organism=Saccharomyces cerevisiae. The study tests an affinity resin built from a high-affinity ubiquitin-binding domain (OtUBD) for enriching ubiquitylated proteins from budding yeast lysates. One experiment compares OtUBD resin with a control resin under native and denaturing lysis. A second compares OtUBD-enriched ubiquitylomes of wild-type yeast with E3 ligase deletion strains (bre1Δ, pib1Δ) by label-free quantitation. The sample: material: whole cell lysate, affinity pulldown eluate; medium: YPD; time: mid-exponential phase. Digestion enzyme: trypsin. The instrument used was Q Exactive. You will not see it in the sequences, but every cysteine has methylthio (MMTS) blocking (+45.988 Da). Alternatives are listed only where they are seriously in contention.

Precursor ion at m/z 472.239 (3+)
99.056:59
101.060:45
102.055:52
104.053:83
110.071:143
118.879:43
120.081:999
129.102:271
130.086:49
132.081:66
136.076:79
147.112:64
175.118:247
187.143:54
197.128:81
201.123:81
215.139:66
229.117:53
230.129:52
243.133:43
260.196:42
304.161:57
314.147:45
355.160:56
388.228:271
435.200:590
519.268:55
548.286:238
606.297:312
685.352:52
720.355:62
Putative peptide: FKEISDFLMER [near certain]
Elemental formula: C64H99N15O19S
Theoretical neutral mass: 1413.6962 Da
Bonds covered: 5 of 10
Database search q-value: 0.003
Fragment ions: 175.12 (y1); 304.16 (y2); 435.20 (y3); 548.29 (y4); 720.36 (b6); 201.12 (internal IS); 215.14 (internal EI-CO); 243.13 (internal EI); 102.06 (imm E); 104.05 (imm M); 120.08 (imm F)